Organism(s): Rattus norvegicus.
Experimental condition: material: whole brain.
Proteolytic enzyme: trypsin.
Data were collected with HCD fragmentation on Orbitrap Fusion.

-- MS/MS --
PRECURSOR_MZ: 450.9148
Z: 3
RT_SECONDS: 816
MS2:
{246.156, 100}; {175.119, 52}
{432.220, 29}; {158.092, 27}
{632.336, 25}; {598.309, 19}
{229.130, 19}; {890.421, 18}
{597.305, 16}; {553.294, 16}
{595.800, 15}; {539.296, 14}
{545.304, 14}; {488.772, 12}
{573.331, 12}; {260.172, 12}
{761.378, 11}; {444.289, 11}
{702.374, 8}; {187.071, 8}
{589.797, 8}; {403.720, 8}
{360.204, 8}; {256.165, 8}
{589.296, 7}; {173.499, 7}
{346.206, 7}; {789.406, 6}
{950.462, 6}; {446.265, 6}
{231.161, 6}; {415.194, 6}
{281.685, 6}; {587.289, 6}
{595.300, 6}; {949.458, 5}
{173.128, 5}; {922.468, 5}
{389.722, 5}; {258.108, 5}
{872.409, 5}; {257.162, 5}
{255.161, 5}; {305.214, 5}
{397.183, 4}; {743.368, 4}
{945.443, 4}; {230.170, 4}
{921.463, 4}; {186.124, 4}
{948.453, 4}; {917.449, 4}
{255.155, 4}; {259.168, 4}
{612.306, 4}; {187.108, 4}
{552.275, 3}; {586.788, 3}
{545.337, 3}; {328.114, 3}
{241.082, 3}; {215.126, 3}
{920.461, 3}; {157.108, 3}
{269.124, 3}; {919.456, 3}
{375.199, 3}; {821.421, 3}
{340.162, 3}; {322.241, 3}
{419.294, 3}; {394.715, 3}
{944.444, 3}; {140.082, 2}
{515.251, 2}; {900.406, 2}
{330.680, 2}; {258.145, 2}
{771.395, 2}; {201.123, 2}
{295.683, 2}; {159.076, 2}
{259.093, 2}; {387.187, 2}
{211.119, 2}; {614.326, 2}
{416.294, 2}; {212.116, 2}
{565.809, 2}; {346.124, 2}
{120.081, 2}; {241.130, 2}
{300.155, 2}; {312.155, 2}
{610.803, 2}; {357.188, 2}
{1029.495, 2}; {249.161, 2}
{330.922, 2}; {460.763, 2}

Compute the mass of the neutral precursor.
Evaluating 3 × (m/z − 1.00728) gives 1349.723 Da.

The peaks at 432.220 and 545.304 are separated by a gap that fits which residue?
The separation is 113.084, consistent with leucine or isoleucine (L/I) at residue mass 113.084.

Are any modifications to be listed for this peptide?
Yes. What should be reported: a TMTpro tag on the N-terminus.

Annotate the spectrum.
175.119: y1, 246.156: y2, 375.199: y3, 432.220: y4, 545.304: y5, 632.336: y6, 761.378: y7, 890.421: y8, 231.161: b1^2, 295.683: b2^2, 360.204: b3^2, 403.720: b4^2, 488.772: b6^2, 553.294: b7^2, 157.108: y1-H2O, 158.092: y1-NH3, 229.130: y2-NH3, 357.188: y3-H2O, 415.194: y4-NH3, 614.326: y6-H2O, 743.368: y7-H2O, 872.409: y8-H2O, 573.331: b2-NH3, 702.374: b3-NH3, 789.406: b4-NH3, 394.715: b4-H2O^2, 159.076: int GE-CO, 173.128: int SL-CO, 187.071: int GE, 201.123: int SL, 241.082: int EE-H2O, 258.108: int GEA, 258.145: int SLG, 259.093: int EE, 300.155: int LGE, 328.114: int EES-H2O, 346.124: int EES, 387.187: int ESLG, 305.214: cleaved tag

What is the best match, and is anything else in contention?
[TMTpro]-REESLGEAR (high, 99%)

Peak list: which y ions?
y1, y2, y3, y4, y5, y6, y7 and y8.

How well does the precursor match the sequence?
The mass error is +0.1 ppm, as the calculated m/z is 450.9147.